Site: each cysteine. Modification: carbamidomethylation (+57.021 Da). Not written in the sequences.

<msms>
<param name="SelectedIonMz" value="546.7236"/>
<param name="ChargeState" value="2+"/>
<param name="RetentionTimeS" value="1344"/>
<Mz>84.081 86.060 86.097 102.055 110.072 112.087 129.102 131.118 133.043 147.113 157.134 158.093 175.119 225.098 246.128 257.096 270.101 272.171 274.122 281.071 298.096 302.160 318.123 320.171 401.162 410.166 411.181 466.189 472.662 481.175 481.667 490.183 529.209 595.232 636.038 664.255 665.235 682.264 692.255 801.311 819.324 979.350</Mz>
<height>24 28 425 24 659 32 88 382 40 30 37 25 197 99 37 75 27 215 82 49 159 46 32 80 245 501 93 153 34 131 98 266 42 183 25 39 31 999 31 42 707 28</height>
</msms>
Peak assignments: 175.119 [y_1 +R], 466.189 [y_3 +MC], 595.232 [y_4 +E], 682.264 [y_5 +S], 819.324 [y_6 +H], 410.166 [y_6²⁺], 979.350 [y_7 +C], 490.183 [y_7²⁺], 274.122 [b_2 +LC], 411.181 [b_3 +H], 158.093 [y_1-NH3], 318.123 [y_2-NH3], 664.255 [y_5-H2O], 665.235 [y_5-NH3], 801.311 [y_6-H2O], 401.162 [y_6-H2O²⁺], 481.175 [y_7-H2O²⁺], 481.667 [y_7-NH3²⁺], 246.128 [a_2], 225.098 [internal HS], 270.101 [internal CH-CO], 298.096 [internal CH], 86.097 [imm(L/I)], 102.055 [imm(E)], 110.072 [imm(H)], 112.087 [imm(R-NH3)], 133.043 [imm(C(cam))]
Proposed sequence: LCHSEMCR
Assignment confidence: confident
Chemical formula: C41H69N15O14S3; Bonds covered: 6 of 7; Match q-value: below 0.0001; Taxon: Mus musculus; Observed mass: 1091.433 Da

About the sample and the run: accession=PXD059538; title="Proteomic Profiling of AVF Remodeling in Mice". Sample organism: Mus musculus. Experimental condition: material: inferior vena cava tissue; time: postoperative day 7. Proteins were cut into peptides with trypsin. Spectra from Q Exactive HF.